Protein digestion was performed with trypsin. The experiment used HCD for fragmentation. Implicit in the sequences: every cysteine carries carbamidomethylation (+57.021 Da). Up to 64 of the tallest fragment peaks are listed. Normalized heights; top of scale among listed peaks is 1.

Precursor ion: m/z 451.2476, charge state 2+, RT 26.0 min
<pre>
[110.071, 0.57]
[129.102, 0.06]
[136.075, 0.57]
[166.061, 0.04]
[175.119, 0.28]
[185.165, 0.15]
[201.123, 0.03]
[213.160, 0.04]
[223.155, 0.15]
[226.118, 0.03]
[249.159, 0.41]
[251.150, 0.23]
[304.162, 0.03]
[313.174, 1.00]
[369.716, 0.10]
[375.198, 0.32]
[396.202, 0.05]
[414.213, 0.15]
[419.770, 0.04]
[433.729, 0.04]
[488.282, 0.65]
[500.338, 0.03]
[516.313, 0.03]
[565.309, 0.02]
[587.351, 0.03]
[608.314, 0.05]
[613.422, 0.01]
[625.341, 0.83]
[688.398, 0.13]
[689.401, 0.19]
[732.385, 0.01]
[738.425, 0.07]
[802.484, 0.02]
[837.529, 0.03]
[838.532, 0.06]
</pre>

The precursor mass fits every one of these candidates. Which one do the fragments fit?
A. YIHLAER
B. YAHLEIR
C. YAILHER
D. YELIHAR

A fits best.

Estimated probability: 99%
Assigned peaks: 175.119 -> y1, 304.162 -> y2, 375.198 -> y3, 488.282 -> y4, 625.341 -> y5, 313.174 -> y5++, 738.425 -> y6, 369.716 -> y6++, 414.213 -> b3, 608.314 -> y5-NH3, 396.202 -> b3-H2O, 249.159 -> a2, 223.155 -> internal IH-CO, 251.150 -> internal IH, 110.071 -> immonium H, 136.075 -> immonium Y